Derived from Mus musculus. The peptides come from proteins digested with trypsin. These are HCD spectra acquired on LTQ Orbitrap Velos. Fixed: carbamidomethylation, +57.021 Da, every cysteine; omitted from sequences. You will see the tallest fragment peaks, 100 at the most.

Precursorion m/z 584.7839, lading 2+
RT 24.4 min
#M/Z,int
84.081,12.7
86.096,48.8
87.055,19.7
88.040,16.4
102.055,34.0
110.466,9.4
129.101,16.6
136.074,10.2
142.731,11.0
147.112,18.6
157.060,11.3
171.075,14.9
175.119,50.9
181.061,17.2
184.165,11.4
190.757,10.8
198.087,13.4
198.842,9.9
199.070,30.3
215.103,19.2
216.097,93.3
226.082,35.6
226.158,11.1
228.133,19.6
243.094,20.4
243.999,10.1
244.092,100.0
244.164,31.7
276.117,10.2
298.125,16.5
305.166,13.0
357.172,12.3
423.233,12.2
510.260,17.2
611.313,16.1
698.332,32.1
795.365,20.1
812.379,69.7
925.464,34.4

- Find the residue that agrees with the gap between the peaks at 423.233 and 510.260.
  Measured gap 87.027 versus residue mass 87.032: a match to serine (S).

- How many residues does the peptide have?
  Residues: 10.

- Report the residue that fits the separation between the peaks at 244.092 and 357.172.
  The match is leucine or isoleucine (L/I): gap 113.080, residue mass 113.084.

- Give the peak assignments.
  175.119 y1 +R, 423.233 y3 +TF, 510.260 y4 +S, 611.313 y5 +T, 698.332 y6 +S, 812.379 y7 +N, 925.464 y8 +I, 244.092 b2 +NE, 357.172 b3 +I, 305.166 y2-NH3, 795.365 y7-NH3, 226.082 b2-H2O, 87.055 a1, 216.097 a2, 228.133 IN internal, 276.117 STS internal, 86.096 immonium L/I, 102.055 immonium E

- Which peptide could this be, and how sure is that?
  NEINSTSTFR (prob. 99%)

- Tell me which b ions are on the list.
  b2 and b3.

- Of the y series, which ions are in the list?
  y1, y3, y4, y5, y6, y7 and y8.

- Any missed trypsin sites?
  Zero.